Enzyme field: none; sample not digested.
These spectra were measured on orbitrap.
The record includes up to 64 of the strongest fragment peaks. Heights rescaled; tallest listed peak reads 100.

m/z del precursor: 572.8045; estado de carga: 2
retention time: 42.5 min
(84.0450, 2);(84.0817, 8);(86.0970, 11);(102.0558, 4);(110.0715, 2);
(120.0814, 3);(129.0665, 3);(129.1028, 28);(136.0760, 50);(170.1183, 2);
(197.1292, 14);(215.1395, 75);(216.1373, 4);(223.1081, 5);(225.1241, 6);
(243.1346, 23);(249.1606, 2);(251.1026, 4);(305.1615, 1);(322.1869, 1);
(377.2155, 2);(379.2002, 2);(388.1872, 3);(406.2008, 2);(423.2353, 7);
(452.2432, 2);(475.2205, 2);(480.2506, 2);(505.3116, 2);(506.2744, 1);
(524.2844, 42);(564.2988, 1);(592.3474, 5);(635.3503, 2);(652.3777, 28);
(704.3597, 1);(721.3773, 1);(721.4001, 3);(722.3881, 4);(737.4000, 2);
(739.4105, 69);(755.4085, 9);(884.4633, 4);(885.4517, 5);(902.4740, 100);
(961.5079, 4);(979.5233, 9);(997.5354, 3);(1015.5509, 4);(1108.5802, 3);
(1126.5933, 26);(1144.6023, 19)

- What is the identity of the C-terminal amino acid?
  Phenylalanine, symbol F.

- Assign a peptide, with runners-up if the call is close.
  EIYSKTTRF [0.99]

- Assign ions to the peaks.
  {"y7": 902.4740, "a2": 215.1395, "y6": 739.4105, "imm(Y)": 136.0760, "y4": 524.2844, "y5": 652.3777, "b2": 243.1346, "precursor": 1144.6023, "imm(L/I)": 86.0970, "b8": 979.5233, "imm(K-NH3)": 84.0817, "y3": 423.2353, "b2-H2O": 225.1241, "int YS-CO": 223.1081, "y7-NH3": 885.4517, "y7-H2O": 884.4633, "int YS": 251.1026, "y8": 1015.5509, "y6-NH3": 722.3881, "a1": 102.0558, "b8-H2O": 961.5079, "imm(F)": 120.0814, "y6-H2O": 721.4001, "b3-H2O": 388.1872, "imm(E-H2O)": 84.0450, "b3": 406.2008, "b4-H2O": 475.2205, "y5-NH3": 635.3503, "int YSK": 379.2002, "y4-H2O": 506.2744, "y2": 322.1869, "b6-H2O": 704.3597, "y2-NH3": 305.1615}

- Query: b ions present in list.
  b2, b3 and b8.

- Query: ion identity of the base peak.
  The m/z 902.4740 peak is y7, meaning the last 7 residues (YSKTTRF), charge 1+.